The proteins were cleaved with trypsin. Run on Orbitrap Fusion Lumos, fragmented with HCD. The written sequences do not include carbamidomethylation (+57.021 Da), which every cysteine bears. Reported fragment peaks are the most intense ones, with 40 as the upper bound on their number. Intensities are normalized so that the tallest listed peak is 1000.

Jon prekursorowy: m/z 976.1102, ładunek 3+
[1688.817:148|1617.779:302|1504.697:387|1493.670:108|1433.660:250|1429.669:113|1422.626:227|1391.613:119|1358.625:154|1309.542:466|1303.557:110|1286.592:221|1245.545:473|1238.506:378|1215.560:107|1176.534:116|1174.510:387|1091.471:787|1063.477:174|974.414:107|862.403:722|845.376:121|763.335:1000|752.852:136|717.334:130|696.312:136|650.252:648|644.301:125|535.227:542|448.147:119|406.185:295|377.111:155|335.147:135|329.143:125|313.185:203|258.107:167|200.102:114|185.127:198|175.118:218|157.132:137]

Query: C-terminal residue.
Arginine, i.e. R.

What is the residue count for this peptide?
26 residues long.

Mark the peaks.
157.132 → a2
175.118 → y1
185.127 → b2
200.102 → int. AQ
258.107 → int. QE
313.185 → b3
329.143 → int. AQE
335.147 → y2
377.111 → int. M(ox)ND
406.185 → y3
448.147 → int. AM(ox)ND
535.227 → y4
650.252 → y5
717.334 → b13^2+
752.852 → b14^2+
763.335 → y6
845.376 → y7-NH3
862.403 → y7
1091.471 → y9
1174.510 → y10-CH4SO
1215.560 → b11
1238.506 → y10
1245.545 → y11-CH4SO
1286.592 → b12
1309.542 → y11
1358.625 → y12-CH4SO
1422.626 → y12
1429.669 → y13-CH4SO
1433.660 → b13
1493.670 → y13
1504.697 → b14
1617.779 → b15
1688.817 → b16

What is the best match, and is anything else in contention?
* IAQESGLTYHDAFALAM(ox)NDVLDEACR | 0.99

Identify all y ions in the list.
y1, y2, y3, y4, y5, y6, y7, y9, y10, y11, y12 and y13.